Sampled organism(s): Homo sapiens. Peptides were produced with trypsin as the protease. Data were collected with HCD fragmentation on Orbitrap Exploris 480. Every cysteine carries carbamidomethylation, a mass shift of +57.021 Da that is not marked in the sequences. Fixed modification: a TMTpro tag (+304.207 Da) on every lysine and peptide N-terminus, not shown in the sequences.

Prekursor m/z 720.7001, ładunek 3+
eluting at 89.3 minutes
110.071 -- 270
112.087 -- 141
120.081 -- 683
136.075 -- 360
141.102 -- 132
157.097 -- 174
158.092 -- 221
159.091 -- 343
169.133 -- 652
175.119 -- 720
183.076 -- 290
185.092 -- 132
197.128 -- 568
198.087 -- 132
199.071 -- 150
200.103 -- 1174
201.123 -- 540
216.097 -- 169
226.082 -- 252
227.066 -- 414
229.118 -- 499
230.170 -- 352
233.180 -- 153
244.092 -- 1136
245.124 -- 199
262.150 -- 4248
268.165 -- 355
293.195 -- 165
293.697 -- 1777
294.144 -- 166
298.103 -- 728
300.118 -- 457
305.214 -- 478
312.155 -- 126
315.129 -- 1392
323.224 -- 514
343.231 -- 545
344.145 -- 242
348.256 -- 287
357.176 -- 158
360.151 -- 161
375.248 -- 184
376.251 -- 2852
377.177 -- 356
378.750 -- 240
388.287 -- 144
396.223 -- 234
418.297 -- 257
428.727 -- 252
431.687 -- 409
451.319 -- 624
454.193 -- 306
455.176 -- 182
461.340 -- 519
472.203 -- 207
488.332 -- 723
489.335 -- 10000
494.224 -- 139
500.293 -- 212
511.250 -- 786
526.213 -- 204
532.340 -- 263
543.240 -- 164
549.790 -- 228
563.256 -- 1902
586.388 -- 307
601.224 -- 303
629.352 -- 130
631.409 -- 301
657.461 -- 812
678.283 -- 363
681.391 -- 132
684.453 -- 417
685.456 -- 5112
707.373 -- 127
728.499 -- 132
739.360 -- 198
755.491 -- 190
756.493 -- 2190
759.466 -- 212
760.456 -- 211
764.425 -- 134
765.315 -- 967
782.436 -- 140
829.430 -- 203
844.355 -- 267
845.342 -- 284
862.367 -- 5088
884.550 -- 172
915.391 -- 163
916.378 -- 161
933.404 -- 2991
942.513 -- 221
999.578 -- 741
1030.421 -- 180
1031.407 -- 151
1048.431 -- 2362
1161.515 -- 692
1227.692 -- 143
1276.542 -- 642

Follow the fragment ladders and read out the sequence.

With a charge of 3+, the precursor at m/z 720.7001 amounts to 2159.078 Da as a neutral molecule.

y ions in order from the C-terminus, measured from water plus a proton (19.018):
y1 175.119: +156.101 = R
y2 262.150: +87.031 = S
y3 377.177: +115.027 = D
y4 563.256: +186.079 = W
y5 678.283: +115.027 = D
y6 765.315: +87.032 = S
y7 862.367: +97.052 = P
y8 933.404: +71.037 = A
y9 1048.431: +115.027 = perhaps D
y10 1161.515: +113.084 = L/I
y11 1276.542: +115.027 = D
Intact peptide (MH+) less the final y ion: 883.54 = possibly K(+304.21) + M(+15.99), after taking off the terminal +304.21 (order not shown)

Start at 1.007 (a proton) and follow the b series from the N-terminus:
b1 376.251: +375.244 = A with the terminal +304.21
b2 489.335: +113.084 = L/I
b3 586.388: +97.053 = P
b4 685.456: +99.068 = V
b5 756.493: +71.037 = A
b6 884.550: +128.057 = Q
b7 999.578: +115.028 = D
b9 1227.692: +228.114 = possibly D + L/I, or E + V (order not shown)

From these steps alone: ALPVAQDL[gap 115.027]APSDWDSR. Read L as L or I.

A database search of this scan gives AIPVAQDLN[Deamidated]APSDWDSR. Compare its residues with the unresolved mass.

Gap 115.027 -> N[Deamidated] (115.027)
Peptide mass: 2159.082 Da (calculated).

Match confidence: confident, 99%
Annotation: 112.087 [immonium R-NH3]; 157.097 [internal PS-CO]; 158.092 [y1-NH3]; 159.091 [immonium W]; 169.133 [internal PV-CO]; 175.119 [y1]; 185.092 [internal PS]; 197.128 [internal PV]; 200.103 [internal AQ]; 201.123 [internal DL-CO]; 216.097 [internal QD-CO]; 229.118 [internal DL]; 244.092 [internal QD]; 245.124 [y2-NH3]; 262.150 [y2]; 268.165 [internal PVA]; 300.118 [internal PSD]; 305.214 [cleaved tag]; 315.129 [internal AQD]; 344.145 [internal DLN[Deamidated]]; 348.256 [a1]; 357.176 [internal QDL]; 360.151 [y3-NH3]; 376.251 [b1]; 377.177 [y3]; 396.223 [internal PVAQ]; 431.687 [y7²⁺]; 461.340 [a2]; 472.203 [internal QDLN[Deamidated]]; 489.335 [b2]; 511.250 [internal PVAQD]; 563.256 [y4]; 586.388 [b3]; 601.224 [internal PSDWD]; 657.461 [a4]; 678.283 [y5]; 685.456 [b4]; 728.499 [a5]; 756.493 [b5]; 765.315 [y6]; 844.355 [y7-H2O]; 845.342 [y7-NH3]; 862.367 [y7]; 884.550 [b6]; 915.391 [y8-H2O]; 916.378 [y8-NH3]; 933.404 [y8]; 999.578 [b7]; 1030.421 [y9-H2O]; 1031.407 [y9-NH3]; 1048.431 [y9]; 1161.515 [y10]; 1227.692 [b9]; 1276.542 [y11]